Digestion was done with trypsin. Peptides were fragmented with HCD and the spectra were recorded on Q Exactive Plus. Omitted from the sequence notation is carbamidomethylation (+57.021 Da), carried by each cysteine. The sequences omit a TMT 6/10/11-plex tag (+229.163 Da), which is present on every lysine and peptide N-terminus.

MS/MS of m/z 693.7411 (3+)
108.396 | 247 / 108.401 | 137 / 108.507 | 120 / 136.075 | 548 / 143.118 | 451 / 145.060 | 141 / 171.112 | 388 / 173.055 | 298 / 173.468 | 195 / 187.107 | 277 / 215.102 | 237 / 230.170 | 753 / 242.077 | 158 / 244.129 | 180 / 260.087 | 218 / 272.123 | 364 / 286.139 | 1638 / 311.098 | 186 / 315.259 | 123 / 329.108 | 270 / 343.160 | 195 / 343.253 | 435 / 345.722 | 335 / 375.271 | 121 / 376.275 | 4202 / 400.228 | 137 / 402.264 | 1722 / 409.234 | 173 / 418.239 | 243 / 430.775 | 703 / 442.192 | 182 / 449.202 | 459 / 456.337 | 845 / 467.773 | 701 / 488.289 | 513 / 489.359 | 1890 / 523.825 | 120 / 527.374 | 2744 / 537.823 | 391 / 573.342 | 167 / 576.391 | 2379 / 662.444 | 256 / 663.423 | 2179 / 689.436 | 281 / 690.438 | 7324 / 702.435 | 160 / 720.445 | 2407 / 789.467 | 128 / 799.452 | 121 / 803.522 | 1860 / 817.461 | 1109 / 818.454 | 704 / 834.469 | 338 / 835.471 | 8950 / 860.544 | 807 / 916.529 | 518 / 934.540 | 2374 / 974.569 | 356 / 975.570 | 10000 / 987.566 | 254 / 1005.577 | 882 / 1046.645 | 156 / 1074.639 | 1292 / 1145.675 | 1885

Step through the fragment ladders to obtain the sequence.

The precursor's neutral mass is 2078.201 Da, given m/z 693.7411 and charge 3+.

y series, read from the C-terminus, beginning at water plus a proton (19.018):
y1 376.275: +357.257 = K(+229.16)
y2 489.359: +113.084 = L/I
y3 576.391: +87.032 = S
y4 663.423: +87.032 = S
y5 720.445: +57.022 = G
y6 835.471: +115.026 = maybe D
y7 934.540: +99.069 = V
y8 1005.577: +71.037 = A
MH+ exceeds the last y ion by 1073.63, corresponding to a stretch that the mass alone does not identify

For the b series, read from the N-terminus and start from a proton (1.007):
b1 343.253: +342.246 = L/I with the terminal +229.16
b2 456.337: +113.084 = L/I
b3 527.374: +71.037 = A
b4 690.438: +163.064 = Y
b5 803.522: +113.084 = L/I
b6 860.544: +57.022 = G
b7 975.570: +115.026 = D
b8 1074.639: +99.069 = V
b9 1145.675: +71.036 = A

These singly charged ions give only part of the sequence: LLAYLGDVAV(115.026 Da)GSSLK. Any L could be I.

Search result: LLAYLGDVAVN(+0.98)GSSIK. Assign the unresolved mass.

115.026 Da is N(+0.98), whose residues add up to 115.027.
Total: 2078.203 Da calculated, 2078.201 Da from the precursor.

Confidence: 0.99
Ion assignments: 136.075 [imm Y]; 143.118 [int LG-CO]; 145.060 [int GS]; 171.112 [int LG]; 173.055 [int GD]; 187.107 [int DV-CO]; 215.102 [int DV]; 230.170 [whole tag]; 242.077 [int N(+0.98)GS-H2O]; 260.087 [int N(+0.98)GS]; 272.123 [int GDV]; 286.139 [int LGD]; 315.259 [a1]; 343.160 [int GDVA]; 343.253 [b1]; 376.275 [y1]; 409.234 [y6-H2O 2+]; 418.239 [y6 2+]; 449.202 [int YLGD]; 456.337 [b2]; 467.773 [y7 2+]; 489.359 [y2]; 527.374 [b3]; 576.391 [y3]; 662.444 [a4]; 663.423 [y4]; 690.438 [b4]; 702.435 [y5-H2O]; 720.445 [y5]; 803.522 [b5]; 817.461 [y6-H2O]; 835.471 [y6]; 860.544 [b6]; 916.529 [y7-H2O]; 934.540 [y7]; 975.570 [b7]; 987.566 [y8-H2O]; 1005.577 [y8]; 1046.645 [a8]; 1074.639 [b8]; 1145.675 [b9]